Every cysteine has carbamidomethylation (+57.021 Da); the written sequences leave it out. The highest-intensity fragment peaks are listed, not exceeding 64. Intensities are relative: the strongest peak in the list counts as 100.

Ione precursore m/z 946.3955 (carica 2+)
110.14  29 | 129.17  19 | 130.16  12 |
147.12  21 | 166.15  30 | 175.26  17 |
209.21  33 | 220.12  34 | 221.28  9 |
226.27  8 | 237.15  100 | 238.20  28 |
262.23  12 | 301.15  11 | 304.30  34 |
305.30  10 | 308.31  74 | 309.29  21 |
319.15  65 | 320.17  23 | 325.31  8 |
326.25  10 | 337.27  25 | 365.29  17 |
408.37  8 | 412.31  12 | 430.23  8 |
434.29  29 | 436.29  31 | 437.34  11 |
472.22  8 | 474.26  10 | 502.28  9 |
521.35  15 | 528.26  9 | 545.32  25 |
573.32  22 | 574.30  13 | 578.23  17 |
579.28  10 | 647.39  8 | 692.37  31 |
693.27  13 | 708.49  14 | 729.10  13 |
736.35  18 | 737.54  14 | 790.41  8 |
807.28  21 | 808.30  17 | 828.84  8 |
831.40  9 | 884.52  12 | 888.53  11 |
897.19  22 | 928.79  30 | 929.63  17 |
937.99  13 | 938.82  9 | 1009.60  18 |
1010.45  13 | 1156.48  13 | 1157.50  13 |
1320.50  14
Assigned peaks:
- y1+ +K, 147.12
- y2+ +D, 262.23
- y3+ +G, 319.15
- y4+ +D, 434.29
- y5+ +S, 521.35
- y6+ +G, 578.23
- y7+ +N, 692.37
- y8+ +D, 807.28
- y11+ +FSD, 1156.48
- y13++ +HY, 729.10
- b2+ +VH, 237.15
- b3+ +A, 308.31
- b4+ +Q, 436.29
- b5+ +H, 573.32
- b6+ +Y, 736.35
- y1-H2O+, 129.17
- y3-H2O+, 301.15
- y8-NH3+, 790.41
- a2+, 209.21
- a4+, 408.37
- a5+, 545.32
- immonium H, 110.14
- b4+ M+1, 437.34
- y7+ M+1, 693.27
Candidate peptides:
1. VHAQHYFSDDNGSDGDK [99%]
Modified residues: none
Elemental formula: C79H110N24O31
Theoretical neutral mass: 1890.7769 Da
Bonds covered: 13 of 16
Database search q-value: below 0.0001
Stretches of unproven order: V1-H2, F7-D9

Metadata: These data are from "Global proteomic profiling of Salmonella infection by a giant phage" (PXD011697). Biological source: Salmonella phage SPN3US. Protein cleavage by trypsin. Instrument used: Orbitrap Fusion Lumos. Low-resolution MS/MS; allow 0.5 m/z on fragment masses.